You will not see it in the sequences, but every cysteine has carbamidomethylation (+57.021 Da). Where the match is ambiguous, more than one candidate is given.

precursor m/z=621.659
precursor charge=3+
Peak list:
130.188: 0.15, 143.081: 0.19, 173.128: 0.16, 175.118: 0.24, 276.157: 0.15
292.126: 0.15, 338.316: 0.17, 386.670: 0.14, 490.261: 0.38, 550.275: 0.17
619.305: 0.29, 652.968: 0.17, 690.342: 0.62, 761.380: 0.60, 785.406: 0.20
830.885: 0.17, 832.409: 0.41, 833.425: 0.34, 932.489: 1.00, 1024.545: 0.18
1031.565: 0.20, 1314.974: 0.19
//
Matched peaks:
* 175.118 = y1
* 490.261 = y4
* 619.305 = y5
* 690.342 = y6
* 761.380 = y7
* 832.409 = y8
* 785.406 = b7
* 932.489 = b8
* 1031.565 = b9
* 173.128 = a2
* 143.081 = internal-AA
Ranked matches:
#1 VTIRDEAFVAAAELSDR | confident, 99%
Mods: none | Molecular formula: C80H131N23O28 | Theoretical neutral mass: 1861.9534 Da | Cleavages seen: 8 of 16 | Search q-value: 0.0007 | Measured neutral mass: 1861.955 Da

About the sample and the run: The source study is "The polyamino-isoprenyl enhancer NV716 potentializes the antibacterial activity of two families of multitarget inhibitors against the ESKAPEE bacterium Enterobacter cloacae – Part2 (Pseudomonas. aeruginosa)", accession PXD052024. Biological source: Pseudomonas aeruginosa BWHPSA046. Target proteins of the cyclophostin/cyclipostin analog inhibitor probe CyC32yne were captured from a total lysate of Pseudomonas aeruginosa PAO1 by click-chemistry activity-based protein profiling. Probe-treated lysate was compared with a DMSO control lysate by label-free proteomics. Sample conditions: strain: PAO1; material: total cell lysate; extract: streptavidin enrichment of desthiobiotin-clicked proteins. The sample was digested using trypsin. The measurements were made on Q Exactive Plus. Fragments with a clear isotope pattern were recalculated as singly charged ions.